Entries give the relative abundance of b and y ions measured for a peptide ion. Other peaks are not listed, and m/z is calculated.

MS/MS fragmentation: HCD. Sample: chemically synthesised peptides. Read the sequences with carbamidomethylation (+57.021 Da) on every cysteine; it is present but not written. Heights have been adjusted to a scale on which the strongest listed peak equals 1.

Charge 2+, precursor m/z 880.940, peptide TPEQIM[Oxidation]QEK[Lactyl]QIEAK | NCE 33
147.113, 0.60 y_1
199.108, 0.32 b_2
218.150, 0.43 y_2
347.193, 0.20 y_3
456.209, 0.47 b_4
460.277, 0.25 y_4
569.293, 0.29 b_5
588.335, 0.39 y_5
716.328, 0.19 b_6
788.451, 0.36 y_6
917.494, 0.24 y_7
1045.552, 0.79 y_8
1562.773, 1.00 y_12

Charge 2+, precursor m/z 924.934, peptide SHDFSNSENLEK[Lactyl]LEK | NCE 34
147.113, 0.51 y_1
225.098, 0.06 b_2
276.155, 0.12 y_2
389.239, 0.10 y_3
589.356, 0.18 y_4
718.398, 0.11 y_5
945.525, 0.18 y_7
1074.568, 0.22 y_8
1275.643, 0.47 y_10
1362.675, 1.00 y_11
1509.743, 0.14 y_12

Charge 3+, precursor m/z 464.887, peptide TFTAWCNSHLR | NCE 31
175.119, 0.62 y_1
249.123, 0.51 b_2
256.651, 0.10 y_4 2+
288.203, 0.29 y_2
350.171, 0.11 b_3
393.687, 0.19 y_6 2+
421.208, 0.02 b_4
425.262, 0.16 y_3
486.727, 0.87 y_7 2+
512.294, 0.30 y_4
522.246, 0.41 y_8 2+
572.769, 0.17 y_9 2+
626.337, 0.67 y_5
786.368, 1.00 y_6
972.447, 0.58 y_7

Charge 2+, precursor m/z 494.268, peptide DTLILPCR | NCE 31
175.119, 0.54 y_1
217.082, 0.42 b_2
273.147, 0.08 y_4 2+
330.166, 0.39 b_3
335.150, 0.03 y_2
432.202, 0.78 y_3
443.250, 0.16 b_4
545.286, 1.00 y_4
556.334, 0.07 b_5
658.370, 0.87 y_5
771.455, 0.31 y_6

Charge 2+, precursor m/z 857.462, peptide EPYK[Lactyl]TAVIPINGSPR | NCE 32
175.119, 0.13 y_1
227.103, 0.06 b_2
272.172, 0.11 y_2
359.204, 0.02 y_3
416.225, 0.09 y_4
427.248, 0.02 y_8 2+
530.268, 0.06 y_5
590.282, 0.07 b_4
643.352, 0.02 y_6
678.364, 0.01 b_12 2+
691.330, 0.01 b_5
740.405, 1.00 y_7
744.414, 0.01 y_13 2+
762.367, 0.06 b_6
770.406, 0.01 b_14 2+
792.941, 0.01 y_14 2+
853.489, 0.42 y_8
861.435, 0.09 b_7
952.557, 0.34 y_9
974.519, 0.02 b_8
1023.595, 0.39 y_10
1071.572, 0.01 b_9
1124.642, 0.60 y_11
1298.699, 0.01 b_11
1324.758, 0.14 y_12
1442.753, 0.01 b_13
1487.822, 0.08 y_13

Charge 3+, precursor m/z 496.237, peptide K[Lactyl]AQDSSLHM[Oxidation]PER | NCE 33
175.119, 0.75 y_1
272.160, 0.29 b_2
343.158, 0.19 y_5 2+
400.219, 0.12 b_3
401.214, 1.00 y_3
443.216, 0.11 y_7 2+
470.230, 0.08 b_8 2+
486.732, 0.19 y_8 2+
544.245, 0.20 y_9 2+
548.250, 0.47 y_4
608.275, 0.18 y_10 2+
643.793, 0.41 y_11 2+
685.309, 0.34 y_5
972.457, 0.12 y_8
1087.484, 0.15 y_9

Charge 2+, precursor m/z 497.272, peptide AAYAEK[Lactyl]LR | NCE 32
143.081, 0.28 b_2
175.119, 0.17 y_1
288.203, 0.13 y_2
306.145, 0.20 b_3
309.184, 0.01 y_4 2+
344.703, 0.05 y_5 2+
377.182, 0.02 b_4
426.235, 0.15 y_6 2+
461.753, 0.01 y_7 2+
488.319, 0.26 y_3
506.225, 0.01 b_5
617.362, 0.68 y_4
688.399, 1.00 y_5
706.341, 0.01 b_6
819.425, 0.01 b_7
851.462, 0.55 y_6
922.499, 0.06 y_7

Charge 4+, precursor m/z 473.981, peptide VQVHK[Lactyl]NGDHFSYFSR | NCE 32
175.119, 1.00 y_1
228.134, 0.24 b_2
232.634, 0.03 b_4 2+
262.151, 0.15 y_2
327.203, 0.04 b_3
330.161, 0.24 y_5 2+
332.692, 0.04 b_5 2+
409.219, 0.17 y_3
412.204, 0.04 b_10 3+
472.225, 0.11 y_7 2+
477.221, 0.02 y_11 3+
529.738, 0.02 y_8 2+
558.249, 0.21 y_9 2+
572.283, 0.19 y_4
659.315, 0.60 y_5
661.318, 0.19 b_11 2+
715.328, 0.03 y_11 2+
806.383, 0.37 y_6
943.442, 0.09 y_7

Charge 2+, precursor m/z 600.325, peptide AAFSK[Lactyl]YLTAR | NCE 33
143.081, 0.15 b_2
175.119, 0.59 y_1
246.156, 0.10 y_2
290.150, 0.05 b_3
312.179, 0.23 y_5 2+
347.204, 0.31 y_3
377.182, 0.04 b_4
427.226, 0.07 b_7 2+
455.753, 0.05 y_7 2+
460.288, 0.25 y_4
513.269, 0.11 b_9 2+
529.287, 0.06 y_8 2+
623.351, 0.92 y_5
823.467, 0.43 y_6
910.499, 1.00 y_7
1025.530, 0.07 b_9
1057.568, 0.44 y_8
1128.605, 0.05 y_9

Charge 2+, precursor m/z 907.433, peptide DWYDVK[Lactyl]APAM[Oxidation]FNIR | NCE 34
175.119, 0.73 y_1
288.203, 0.13 y_2
302.114, 0.99 b_2
402.246, 0.13 y_3
465.177, 0.20 b_3
580.204, 0.41 b_4
864.440, 1.00 y_7
935.477, 0.79 y_8
1135.593, 0.42 y_9
1349.688, 0.22 y_11

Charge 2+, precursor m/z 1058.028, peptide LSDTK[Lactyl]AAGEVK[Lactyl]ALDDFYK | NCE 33
147.113, 0.15 y_1
201.123, 0.15 b_2
310.176, 0.30 y_2
316.150, 0.21 b_3
417.198, 0.39 b_4
457.245, 0.30 y_3
572.271, 0.37 y_4
617.314, 0.17 b_5
687.298, 0.47 y_5
688.351, 0.11 b_6
714.356, 0.07 y_12 2+
800.383, 0.43 y_6
871.420, 0.60 y_7
1071.536, 0.63 y_8
1170.604, 0.56 y_9
1299.647, 0.21 y_10
1356.668, 1.00 y_11
1427.705, 0.79 y_12
1498.742, 0.67 y_13